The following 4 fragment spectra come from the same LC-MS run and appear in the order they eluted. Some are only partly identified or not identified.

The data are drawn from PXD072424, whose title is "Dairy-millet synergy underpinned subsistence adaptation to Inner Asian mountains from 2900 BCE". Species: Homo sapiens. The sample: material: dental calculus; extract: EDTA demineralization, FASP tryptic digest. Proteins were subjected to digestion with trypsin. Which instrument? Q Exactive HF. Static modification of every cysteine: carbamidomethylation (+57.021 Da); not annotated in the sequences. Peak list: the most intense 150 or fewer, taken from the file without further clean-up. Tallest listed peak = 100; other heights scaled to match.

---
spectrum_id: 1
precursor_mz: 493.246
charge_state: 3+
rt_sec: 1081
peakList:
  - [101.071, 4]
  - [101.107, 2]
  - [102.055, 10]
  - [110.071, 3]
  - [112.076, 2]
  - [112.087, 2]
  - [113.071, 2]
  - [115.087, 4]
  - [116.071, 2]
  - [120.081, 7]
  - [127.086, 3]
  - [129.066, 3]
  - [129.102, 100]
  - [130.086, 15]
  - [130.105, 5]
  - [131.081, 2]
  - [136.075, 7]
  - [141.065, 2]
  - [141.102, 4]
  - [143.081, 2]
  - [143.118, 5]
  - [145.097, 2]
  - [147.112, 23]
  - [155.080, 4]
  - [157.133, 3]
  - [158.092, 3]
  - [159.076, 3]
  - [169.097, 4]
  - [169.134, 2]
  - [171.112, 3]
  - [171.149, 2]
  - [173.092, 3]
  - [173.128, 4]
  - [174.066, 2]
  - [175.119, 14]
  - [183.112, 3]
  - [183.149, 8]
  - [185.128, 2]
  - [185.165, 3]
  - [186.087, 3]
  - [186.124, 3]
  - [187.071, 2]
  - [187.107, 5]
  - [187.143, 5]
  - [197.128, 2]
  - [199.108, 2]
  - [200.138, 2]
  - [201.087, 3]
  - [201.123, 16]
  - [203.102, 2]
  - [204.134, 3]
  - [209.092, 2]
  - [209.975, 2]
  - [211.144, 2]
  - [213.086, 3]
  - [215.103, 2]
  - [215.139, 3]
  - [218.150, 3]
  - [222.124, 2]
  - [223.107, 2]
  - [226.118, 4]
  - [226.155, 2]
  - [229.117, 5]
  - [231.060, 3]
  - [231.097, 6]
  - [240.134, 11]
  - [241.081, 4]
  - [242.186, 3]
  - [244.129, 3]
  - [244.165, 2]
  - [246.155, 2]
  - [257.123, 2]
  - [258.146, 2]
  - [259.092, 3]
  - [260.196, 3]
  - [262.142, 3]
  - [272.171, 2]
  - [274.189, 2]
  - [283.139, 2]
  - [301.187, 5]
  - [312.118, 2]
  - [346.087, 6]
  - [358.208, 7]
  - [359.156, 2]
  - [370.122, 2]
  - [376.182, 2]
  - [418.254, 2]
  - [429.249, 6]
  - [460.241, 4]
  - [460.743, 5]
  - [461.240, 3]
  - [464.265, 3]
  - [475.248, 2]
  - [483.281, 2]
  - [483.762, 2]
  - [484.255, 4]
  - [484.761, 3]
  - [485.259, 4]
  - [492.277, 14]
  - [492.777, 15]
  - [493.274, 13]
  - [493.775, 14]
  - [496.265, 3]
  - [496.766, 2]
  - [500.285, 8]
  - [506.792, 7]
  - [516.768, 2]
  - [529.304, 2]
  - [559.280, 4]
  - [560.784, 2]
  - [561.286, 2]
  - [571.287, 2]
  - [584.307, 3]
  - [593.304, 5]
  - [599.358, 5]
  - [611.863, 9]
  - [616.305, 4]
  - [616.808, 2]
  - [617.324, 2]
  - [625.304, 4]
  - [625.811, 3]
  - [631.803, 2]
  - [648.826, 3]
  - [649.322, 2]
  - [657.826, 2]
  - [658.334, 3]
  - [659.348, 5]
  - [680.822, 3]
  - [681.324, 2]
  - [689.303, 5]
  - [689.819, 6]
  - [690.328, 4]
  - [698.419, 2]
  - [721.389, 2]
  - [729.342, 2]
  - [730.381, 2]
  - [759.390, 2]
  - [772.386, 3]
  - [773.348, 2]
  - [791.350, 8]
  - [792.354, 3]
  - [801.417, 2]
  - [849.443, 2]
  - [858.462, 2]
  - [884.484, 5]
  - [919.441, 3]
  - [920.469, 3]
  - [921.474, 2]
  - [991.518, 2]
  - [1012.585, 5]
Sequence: VEEEAAQKN(+0.98)M(+15.99)ALK
Reliability: probable, 95%
Peak assignments:
147.112 y1+ +K
260.196 y2+ +L
593.304 y5+ +N(+0.98)M(+15.99)A
721.389 y6+ +K
849.443 y7+ +Q
920.469 y8+ +A
460.743 y8++
991.518 y9+ +A
496.265 y9++
560.784 y10++ +E
625.304 y11++ +E
689.819 y12++ +E
229.117 b2+ +VE
129.102 y1-H2O+
130.086 y1-NH3+
242.186 y2-H2O+
464.265 y9-CH4SO++
616.305 y11-H2O++
657.826 y12-CH4SO++
680.822 y12-H2O++
201.123 a2+
101.071 immonium Q
101.107 immonium K
102.055 immonium E
130.105 y1-H2O+ isotope
461.240 y8++ isotope
496.766 y9++ isotope
561.286 y10++ isotope
616.808 y11-H2O++ isotope
625.811 y11++ isotope
681.324 y12-H2O++ isotope
921.474 y8+ isotope

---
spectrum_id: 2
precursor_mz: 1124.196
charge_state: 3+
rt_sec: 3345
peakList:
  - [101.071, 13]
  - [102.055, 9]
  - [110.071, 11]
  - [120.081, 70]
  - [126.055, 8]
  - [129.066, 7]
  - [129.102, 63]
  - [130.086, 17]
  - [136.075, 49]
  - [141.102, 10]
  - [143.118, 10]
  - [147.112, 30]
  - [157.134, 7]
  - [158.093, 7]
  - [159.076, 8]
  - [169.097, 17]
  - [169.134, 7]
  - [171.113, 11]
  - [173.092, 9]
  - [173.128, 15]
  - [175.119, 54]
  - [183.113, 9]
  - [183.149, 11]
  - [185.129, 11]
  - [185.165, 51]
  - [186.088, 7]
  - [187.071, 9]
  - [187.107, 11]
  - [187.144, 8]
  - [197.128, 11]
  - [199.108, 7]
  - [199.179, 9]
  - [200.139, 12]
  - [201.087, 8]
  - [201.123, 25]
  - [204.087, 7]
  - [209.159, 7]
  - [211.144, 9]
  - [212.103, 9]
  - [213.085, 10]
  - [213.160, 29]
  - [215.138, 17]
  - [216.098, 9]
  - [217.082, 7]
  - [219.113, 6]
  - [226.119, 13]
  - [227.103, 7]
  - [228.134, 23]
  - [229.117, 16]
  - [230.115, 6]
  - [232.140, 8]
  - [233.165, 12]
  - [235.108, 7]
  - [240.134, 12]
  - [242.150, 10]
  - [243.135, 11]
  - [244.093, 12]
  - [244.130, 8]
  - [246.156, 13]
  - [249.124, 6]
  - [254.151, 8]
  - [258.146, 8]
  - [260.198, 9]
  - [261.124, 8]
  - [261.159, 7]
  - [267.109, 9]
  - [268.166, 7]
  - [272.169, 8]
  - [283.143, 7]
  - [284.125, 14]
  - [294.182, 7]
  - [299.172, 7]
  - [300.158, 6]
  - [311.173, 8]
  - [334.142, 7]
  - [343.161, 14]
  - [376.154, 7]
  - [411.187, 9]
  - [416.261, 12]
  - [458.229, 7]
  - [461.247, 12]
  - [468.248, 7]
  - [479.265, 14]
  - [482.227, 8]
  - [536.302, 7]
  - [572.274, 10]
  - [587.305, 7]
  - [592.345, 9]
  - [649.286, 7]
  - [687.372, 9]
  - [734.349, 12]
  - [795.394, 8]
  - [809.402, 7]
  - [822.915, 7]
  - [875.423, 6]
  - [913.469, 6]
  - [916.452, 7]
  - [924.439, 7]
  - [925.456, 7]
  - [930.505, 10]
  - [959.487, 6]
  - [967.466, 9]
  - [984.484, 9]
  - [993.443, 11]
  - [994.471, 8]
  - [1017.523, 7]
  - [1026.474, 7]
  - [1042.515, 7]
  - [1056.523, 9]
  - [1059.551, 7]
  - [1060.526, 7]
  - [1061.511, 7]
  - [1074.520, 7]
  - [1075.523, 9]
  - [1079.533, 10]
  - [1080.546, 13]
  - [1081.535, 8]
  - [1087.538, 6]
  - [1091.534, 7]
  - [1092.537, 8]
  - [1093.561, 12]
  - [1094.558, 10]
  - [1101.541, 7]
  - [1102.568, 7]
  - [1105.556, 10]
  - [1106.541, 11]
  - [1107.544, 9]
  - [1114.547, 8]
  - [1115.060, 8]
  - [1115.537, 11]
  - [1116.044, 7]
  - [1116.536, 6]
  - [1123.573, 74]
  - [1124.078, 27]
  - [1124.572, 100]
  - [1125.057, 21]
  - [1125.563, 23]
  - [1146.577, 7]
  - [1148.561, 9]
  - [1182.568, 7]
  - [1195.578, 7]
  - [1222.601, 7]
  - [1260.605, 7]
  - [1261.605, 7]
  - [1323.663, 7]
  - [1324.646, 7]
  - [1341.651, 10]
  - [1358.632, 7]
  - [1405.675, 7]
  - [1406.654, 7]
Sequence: VIEHIMEDLDTNADKQLSFEEFIM(+31.99)LMAR
Reliability: outside chance, 30%
Runners-up: VIEHIMEDLDTNADKQLSFEEFIMLM(+31.99)AR (outside chance, 5%); other (favoured, 65%)
Peak assignments (best match):
175.119 y1+ +R
246.156 y2+ +A
913.469 y7+
1042.515 y8+ +E
213.160 b2+ +VI
479.265 b4+ +EH
240.134 b4++
592.345 b5+ +I
1080.546 b9+
158.093 y1-NH3+
461.247 b4-H2O+
1091.534 b19-H2O++
185.165 a2+
101.071 immonium Q
102.055 immonium E
110.071 immonium H
120.081 immonium F

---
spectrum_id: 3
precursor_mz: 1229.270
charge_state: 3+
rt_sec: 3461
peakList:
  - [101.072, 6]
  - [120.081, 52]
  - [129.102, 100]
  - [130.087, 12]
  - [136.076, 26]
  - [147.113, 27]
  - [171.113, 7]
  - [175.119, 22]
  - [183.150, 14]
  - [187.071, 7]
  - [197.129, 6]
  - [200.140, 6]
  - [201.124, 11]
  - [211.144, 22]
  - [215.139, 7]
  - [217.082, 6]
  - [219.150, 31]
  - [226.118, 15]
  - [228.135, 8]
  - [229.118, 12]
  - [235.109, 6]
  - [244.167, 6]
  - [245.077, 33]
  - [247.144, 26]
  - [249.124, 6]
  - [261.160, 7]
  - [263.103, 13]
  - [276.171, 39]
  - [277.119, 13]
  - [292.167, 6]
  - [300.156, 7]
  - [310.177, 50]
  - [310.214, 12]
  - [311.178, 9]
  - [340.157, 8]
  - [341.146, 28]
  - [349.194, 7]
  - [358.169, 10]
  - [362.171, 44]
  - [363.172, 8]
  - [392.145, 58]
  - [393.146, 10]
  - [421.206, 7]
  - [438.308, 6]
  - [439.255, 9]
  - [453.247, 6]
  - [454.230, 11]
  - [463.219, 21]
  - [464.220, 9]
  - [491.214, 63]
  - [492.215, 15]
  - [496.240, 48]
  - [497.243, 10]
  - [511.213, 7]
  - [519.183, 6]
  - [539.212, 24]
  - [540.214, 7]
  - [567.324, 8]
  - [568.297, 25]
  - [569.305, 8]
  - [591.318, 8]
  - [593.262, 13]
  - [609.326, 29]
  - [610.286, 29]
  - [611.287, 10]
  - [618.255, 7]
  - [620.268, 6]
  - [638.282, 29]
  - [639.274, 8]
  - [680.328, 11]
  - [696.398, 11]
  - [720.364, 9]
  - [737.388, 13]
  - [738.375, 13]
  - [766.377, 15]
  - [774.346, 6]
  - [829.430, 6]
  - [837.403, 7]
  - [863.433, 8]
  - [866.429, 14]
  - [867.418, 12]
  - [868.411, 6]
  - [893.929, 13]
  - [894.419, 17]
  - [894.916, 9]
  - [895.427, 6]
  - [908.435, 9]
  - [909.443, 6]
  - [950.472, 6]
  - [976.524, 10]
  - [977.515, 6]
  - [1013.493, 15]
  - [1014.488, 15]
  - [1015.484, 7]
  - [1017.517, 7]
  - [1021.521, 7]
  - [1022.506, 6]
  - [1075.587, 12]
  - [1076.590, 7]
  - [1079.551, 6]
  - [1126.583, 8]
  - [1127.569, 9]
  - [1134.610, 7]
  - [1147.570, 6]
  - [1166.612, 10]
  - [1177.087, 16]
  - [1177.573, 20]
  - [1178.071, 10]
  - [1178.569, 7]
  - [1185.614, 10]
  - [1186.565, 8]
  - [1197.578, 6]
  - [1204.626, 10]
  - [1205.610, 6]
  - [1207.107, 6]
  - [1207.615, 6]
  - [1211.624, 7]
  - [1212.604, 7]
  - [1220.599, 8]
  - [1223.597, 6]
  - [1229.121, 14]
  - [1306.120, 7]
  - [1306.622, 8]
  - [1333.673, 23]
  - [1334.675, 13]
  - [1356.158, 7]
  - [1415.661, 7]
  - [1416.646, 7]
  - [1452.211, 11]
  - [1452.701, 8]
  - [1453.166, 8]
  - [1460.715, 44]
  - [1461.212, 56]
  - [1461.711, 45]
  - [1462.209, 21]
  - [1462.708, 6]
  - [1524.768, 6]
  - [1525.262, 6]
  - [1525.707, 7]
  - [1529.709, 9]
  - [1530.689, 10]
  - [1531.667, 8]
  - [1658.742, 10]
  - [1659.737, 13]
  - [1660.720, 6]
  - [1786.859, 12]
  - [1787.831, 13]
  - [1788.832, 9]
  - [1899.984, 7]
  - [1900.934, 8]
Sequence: VFDEFKPLVEEPQN(+0.98)LIKQN(+0.98)CELFEQLGEYK
Reliability: outside chance, 30%
Runners-up: VFDEFKPLVEEPQN(+0.98)LIKQ(+0.98)NCELFEQLGEYK (outside chance, 25%); VFDEFKPLVEEPQ(+0.98)NLIKQN(+0.98)CELFEQLGEYK (outside chance, 20%); VFDEFKPLVEEPQ(+0.98)NLIKQ(+0.98)NCELFEQLGEYK (outside chance, 15%)
Peak assignments (best match):
147.113 y1+ +K
310.177 y2+ +Y
496.240 y4+ +GE
609.326 y5+ +L
737.388 y6+ +Q
866.429 y7+ +E
1013.493 y8+ +F
1126.583 y9+ +L
1415.661 y11+ +CE
1530.689 y12+ +N(+0.98)
1658.742 y13+ +Q
893.929 y14++ +K
950.472 y15++ +I
1177.087 y19++
1306.120 y21++ +EE
1460.715 y24++ +PLV
1524.768 y25++ +K
247.144 b2+ +VF
362.171 b3+ +D
491.214 b4+ +E
638.282 b5+ +F
766.377 b6+ +K
863.433 b7+ +P
976.524 b8+ +L
1075.587 b9+ +V
1204.626 b10+ +E
1333.673 b11+ +E
837.403 b14++ +PQN(+0.98)
1899.984 b16+ +LI
129.102 y1-H2O+
130.087 y1-NH3+
292.167 y2-H2O+
421.206 y3-H2O+
591.318 y5-H2O+
720.364 y6-NH3+
1452.211 y24-NH3++
620.268 b5-H2O+
1127.569 b19-NH3++
1207.107 b20-H2O++
219.150 a2+
463.219 a4+
610.286 a5+
1223.597 parent-NH3+++
171.113 internal-LG
183.150 internal-PL-CO
187.071 internal-GE
201.124 internal-VE-CO
211.144 internal-PL
217.082 internal-DE-CO
226.118 internal-PQ
229.118 internal-VE
235.109 internal-FD-CO
245.077 internal-DE
249.124 internal-EF-CO
261.160 internal-LF
263.103 internal-FD
276.171 internal-FK
277.119 internal-EF
300.156 internal-LGE
310.214 internal-PLV
341.146 internal-PQN(+0.98)
392.145 internal-FDE
438.308 internal-KPLV
439.255 internal-PLVE
454.230 internal-PQN(+0.98)L
539.212 internal-FDEF
568.297 internal-PLVEE
101.072 immonium Q
120.081 immonium F
136.076 immonium Y
311.178 y2+ isotope
363.172 b3+ isotope
393.146 internal-FDE isotope
464.220 a4+ isotope
492.215 b4+ isotope
497.243 y4+ isotope
540.214 internal-FDEF isotope
569.305 internal-PLVEE isotope
611.287 a5+ isotope
1014.488 y8+ isotope
1015.484 y8+ 2nd isotope
1076.590 b9+ isotope
1207.615 b20-H2O++ isotope
1306.622 y21++ isotope
1334.675 b11+ isotope
1452.701 y24-NH3++ isotope
1461.212 y24++ isotope
1461.711 y24++ 2nd isotope
1462.209 y24++ 3rd isotope
1525.262 y25++ isotope
1659.737 y13+ isotope

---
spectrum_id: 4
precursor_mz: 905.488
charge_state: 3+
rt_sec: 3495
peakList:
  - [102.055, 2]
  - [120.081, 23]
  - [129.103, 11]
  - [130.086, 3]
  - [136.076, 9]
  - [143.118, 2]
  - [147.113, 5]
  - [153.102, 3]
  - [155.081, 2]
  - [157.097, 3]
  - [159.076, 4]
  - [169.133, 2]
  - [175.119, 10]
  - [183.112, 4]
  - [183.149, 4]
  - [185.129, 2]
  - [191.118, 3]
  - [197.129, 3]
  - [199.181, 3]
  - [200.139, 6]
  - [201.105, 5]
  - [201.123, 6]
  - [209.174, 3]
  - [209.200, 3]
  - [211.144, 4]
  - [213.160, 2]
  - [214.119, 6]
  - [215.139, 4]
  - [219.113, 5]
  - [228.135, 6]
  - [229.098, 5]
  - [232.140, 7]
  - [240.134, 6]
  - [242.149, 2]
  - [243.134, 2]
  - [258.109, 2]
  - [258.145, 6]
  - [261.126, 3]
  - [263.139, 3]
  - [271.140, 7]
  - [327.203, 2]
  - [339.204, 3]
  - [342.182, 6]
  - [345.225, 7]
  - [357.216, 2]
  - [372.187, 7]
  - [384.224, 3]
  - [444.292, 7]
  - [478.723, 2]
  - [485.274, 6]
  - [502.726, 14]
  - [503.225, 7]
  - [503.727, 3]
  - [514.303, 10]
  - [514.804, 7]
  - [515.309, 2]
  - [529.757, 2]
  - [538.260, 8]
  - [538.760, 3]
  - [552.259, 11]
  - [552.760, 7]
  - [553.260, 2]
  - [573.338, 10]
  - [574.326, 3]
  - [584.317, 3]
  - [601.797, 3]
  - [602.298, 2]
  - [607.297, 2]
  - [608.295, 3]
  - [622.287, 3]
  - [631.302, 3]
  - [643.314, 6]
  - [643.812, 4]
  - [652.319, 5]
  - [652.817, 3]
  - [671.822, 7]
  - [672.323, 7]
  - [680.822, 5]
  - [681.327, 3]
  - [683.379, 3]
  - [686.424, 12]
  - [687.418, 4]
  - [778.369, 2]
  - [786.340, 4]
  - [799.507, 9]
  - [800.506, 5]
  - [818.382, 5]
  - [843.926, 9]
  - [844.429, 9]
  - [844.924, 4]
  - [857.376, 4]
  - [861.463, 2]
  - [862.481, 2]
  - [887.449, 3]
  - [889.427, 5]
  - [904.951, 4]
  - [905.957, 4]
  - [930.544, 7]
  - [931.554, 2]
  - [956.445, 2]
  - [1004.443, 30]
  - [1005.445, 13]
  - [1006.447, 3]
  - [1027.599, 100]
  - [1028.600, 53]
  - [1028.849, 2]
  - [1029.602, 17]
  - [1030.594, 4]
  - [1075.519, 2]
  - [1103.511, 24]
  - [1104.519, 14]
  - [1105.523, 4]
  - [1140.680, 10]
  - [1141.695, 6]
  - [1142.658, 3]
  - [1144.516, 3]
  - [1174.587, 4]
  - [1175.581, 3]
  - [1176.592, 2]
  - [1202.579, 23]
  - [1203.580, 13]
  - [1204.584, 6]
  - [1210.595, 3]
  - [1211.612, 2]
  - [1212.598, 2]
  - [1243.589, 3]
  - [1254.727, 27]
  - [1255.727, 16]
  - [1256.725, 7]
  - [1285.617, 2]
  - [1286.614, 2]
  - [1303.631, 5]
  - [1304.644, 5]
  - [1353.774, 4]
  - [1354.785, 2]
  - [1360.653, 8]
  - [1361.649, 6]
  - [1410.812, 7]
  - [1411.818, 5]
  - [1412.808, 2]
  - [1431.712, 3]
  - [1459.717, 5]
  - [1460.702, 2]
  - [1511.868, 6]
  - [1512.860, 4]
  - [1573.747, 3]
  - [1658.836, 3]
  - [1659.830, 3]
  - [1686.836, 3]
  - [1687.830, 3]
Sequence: unknown